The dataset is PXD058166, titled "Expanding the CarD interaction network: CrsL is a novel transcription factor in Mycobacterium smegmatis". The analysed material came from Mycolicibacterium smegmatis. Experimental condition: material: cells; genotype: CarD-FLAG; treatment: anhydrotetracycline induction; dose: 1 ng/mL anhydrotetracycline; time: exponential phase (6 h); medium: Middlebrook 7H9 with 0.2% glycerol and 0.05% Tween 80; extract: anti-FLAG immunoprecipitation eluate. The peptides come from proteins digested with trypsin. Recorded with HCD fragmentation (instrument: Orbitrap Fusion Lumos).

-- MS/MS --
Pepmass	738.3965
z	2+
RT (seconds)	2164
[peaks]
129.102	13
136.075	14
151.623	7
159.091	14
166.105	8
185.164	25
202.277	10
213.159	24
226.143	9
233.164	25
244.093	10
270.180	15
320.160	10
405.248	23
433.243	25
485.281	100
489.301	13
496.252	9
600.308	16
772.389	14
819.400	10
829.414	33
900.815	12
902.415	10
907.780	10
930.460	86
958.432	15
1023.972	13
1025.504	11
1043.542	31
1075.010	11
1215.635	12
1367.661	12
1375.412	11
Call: LVGYITGTADPAAAR
Est. probability: 0.99
Other contenders: none
Calculated monoisotopic mass: 1474.7780 Da
Error: +0.3 ppm
Matched intensity: 63%
Organism: Mycolicibacterium smegmatis
Measured neutral mass: 1474.778 Da
Order not fixed by the main ion series: L1-V2, T8-A9, P11-R15
What each peak is:
  485.28 y5
  600.31 y6
  772.39 y8
  829.41 y9
  930.46 y10
  1043.54 y11
  213.16 b2
  270.18 b3
  433.24 b4
  185.16 a2
  405.25 a4
  320.16 internal VGY
  136.08 imm Y